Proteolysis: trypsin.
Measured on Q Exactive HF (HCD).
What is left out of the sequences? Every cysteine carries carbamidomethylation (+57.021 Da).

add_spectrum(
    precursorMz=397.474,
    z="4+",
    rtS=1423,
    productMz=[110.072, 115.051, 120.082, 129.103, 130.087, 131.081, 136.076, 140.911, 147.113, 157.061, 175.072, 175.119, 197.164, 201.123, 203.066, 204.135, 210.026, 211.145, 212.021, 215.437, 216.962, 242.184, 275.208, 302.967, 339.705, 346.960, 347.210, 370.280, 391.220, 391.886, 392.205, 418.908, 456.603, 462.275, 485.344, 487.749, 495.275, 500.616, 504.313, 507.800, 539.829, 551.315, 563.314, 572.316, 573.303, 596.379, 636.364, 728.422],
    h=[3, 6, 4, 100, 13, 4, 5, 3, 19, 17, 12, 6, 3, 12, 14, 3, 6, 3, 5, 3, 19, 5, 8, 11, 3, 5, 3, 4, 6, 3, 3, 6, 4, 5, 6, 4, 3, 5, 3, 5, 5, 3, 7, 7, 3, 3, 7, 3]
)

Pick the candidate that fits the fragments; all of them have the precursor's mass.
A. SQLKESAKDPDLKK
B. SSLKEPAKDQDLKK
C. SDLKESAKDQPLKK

C: SDLKESAKDQPLKK. Matched ions (b and y): 3 for A, 5 for B and 11 for C.

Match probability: 0.99
Identified fragments: 129.10 -> y1-H2O+ | 130.09 -> y1-NH3+ | 147.11 -> y1+ | 175.07 -> a2+ | 203.07 -> b2+ | 275.21 -> y2+ | 346.96 -> y12++++ | 347.21 -> y12++++ isotope | 370.28 -> y3-H2O+ | 462.28 -> y12+++ | 485.34 -> y4+ | 487.75 -> b9++ | 500.62 -> y13+++ | 507.80 -> y9++ | 563.31 -> y10-H2O++ | 572.32 -> y10++ | 596.38 -> y5-NH3+ | 636.36 -> y11++ | 728.42 -> y6+